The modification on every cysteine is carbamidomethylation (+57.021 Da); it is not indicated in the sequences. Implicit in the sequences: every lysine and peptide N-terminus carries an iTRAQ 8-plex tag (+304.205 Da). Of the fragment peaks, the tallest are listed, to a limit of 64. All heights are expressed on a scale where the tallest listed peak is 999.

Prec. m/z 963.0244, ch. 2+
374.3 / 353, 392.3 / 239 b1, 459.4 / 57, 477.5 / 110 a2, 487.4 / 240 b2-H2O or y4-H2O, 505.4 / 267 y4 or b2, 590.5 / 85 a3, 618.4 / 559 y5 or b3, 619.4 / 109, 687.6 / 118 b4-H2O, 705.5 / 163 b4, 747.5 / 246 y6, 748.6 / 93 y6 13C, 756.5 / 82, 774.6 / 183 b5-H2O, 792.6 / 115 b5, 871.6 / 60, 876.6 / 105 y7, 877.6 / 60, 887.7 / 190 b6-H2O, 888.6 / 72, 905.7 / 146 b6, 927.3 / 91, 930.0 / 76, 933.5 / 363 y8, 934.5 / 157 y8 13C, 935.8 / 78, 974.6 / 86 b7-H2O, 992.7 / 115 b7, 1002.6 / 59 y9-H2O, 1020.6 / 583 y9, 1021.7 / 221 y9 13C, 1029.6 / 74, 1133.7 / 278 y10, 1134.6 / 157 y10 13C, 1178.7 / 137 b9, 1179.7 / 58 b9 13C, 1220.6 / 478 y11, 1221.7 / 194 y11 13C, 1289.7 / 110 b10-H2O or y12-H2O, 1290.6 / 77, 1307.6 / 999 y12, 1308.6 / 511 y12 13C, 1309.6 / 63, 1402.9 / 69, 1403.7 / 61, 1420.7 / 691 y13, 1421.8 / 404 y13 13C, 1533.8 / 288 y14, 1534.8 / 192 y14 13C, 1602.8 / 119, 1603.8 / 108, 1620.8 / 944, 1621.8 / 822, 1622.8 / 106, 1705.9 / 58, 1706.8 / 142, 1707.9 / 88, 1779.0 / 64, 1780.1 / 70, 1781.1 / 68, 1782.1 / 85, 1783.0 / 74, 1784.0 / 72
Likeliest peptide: SILSSLSGEELQTTR [confident]
Calculated monoisotopic mass: 1924.0420 Da
Precursor error: -4.0 ppm
Explained intensity: 68%
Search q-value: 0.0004
Observed mass: 1924.034 Da

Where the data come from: Material from Rattus rattus was analysed. Sample conditions: material: INS-1E insulinoma cells; strain: INS-1E. Protein digestion was performed with trypsin. Fragmentation: CID; instrument: LTQ Orbitrap Velos. Low-resolution MS/MS; allow 0.5 m/z on fragment masses.